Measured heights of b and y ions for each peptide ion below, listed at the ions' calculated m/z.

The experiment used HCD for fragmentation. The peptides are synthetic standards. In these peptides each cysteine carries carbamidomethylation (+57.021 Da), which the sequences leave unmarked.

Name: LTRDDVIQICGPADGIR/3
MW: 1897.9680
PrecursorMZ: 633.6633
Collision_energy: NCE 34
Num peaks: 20
175.119 20 y_1+
215.139 2 b_2+
301.151 3 b_5++
314.674 14 y_6++
345.224 69 y_3+
423.200 12 y_8++
460.251 9 y_4+
471.256 2 b_8++
531.289 14 y_5+
601.294 53 b_5+
628.341 44 y_6+
685.363 86 y_7+
700.362 100 b_6+
813.446 66 b_7+
845.393 91 y_8+
941.505 80 b_8+
958.477 46 y_9+
1054.589 11 b_9+
1086.536 9 y_10+
1271.641 3 b_11+

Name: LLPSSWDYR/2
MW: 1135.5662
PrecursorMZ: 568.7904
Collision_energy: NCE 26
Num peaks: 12
175.119 1 y_1+
227.175 10 b_2+
338.182 17 y_2+
407.180 1 y_6++
453.209 1 y_3+
455.706 100 y_7++
512.248 2 y_8++
639.289 3 y_4+
726.321 9 y_5+
813.353 11 y_6+
910.405 45 y_7+
1023.489 1 y_8+

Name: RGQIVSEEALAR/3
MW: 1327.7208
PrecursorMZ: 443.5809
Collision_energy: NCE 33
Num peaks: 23
171.598 4 b_3++
175.119 26 y_1+
180.124 2 y_3++
215.642 1 y_4++
228.140 1 b_4++
246.156 24 y_2+
277.674 2 b_5++
280.164 1 y_5++
321.190 6 b_6++
342.188 70 b_3+
359.240 24 y_3+
388.201 1 y_7++
430.277 46 y_4+
455.272 100 b_4+
554.341 19 b_5+
559.320 33 y_5+
641.373 6 b_6+
688.362 11 y_6+
770.416 7 b_7+
775.394 44 y_7+
874.463 2 y_8+
899.458 3 b_8+
970.495 1 b_9+

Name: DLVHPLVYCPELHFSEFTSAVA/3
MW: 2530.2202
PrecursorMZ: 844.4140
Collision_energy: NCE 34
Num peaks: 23
189.123 57 y_2+
229.118 17 b_2+
233.126 1 b_4++
260.160 3 y_3+
328.187 4 b_3+
465.246 100 b_4+
469.261 6 b_8++
549.276 8 b_9++
562.298 4 b_5+
675.382 11 b_6+
774.451 39 b_7+
787.395 26 b_13++
860.929 20 b_14++
904.445 15 b_15++
937.514 23 b_8+
968.967 73 b_16++
1042.501 29 b_17++
1093.025 7 b_18++
1097.545 12 b_9+
1136.541 4 b_19++
1172.059 5 b_20++
1323.640 3 b_11+
1436.724 4 b_12+

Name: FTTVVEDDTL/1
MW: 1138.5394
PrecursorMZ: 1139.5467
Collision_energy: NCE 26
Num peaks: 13
233.150 5 y_2+
249.123 12 b_2+
350.171 27 b_3+
449.239 100 b_4+
463.203 5 y_4+
548.308 62 b_5+
592.246 22 y_5+
677.350 29 b_6+
691.314 48 y_6+
790.383 11 y_7+
792.377 31 b_7+
907.404 30 b_8+
1008.452 38 b_9+

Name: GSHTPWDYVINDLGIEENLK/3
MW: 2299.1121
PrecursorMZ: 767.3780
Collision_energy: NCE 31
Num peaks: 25
147.113 7 y_1+
260.197 4 y_2+
282.120 4 b_3+
374.240 13 y_3+
383.167 21 b_4+
391.167 4 b_7++
472.698 28 b_8++
480.220 1 b_5+
503.282 16 y_4+
522.233 12 b_9++
578.775 1 b_10++
632.325 33 y_5+
666.299 4 b_6+
693.310 5 b_12++
745.409 17 y_6+
781.326 21 b_7+
802.430 100 y_7+
915.515 27 y_8+
944.390 39 b_8+
1030.542 24 y_9+
1043.458 49 b_9+
1144.584 37 y_10+
1156.542 10 b_10+
1257.668 17 y_11+
1385.612 5 b_12+

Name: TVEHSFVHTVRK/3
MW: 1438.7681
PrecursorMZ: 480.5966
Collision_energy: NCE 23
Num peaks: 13
147.113 7 y_1+
201.123 33 b_2+
320.698 5 y_5++
330.166 5 b_3+
402.282 3 y_3+
469.230 18 b_8++
487.283 11 y_8++
503.330 12 y_4+
555.812 28 y_9++
569.288 5 b_10++
620.333 100 y_10++
701.325 7 b_6+
800.394 4 b_7+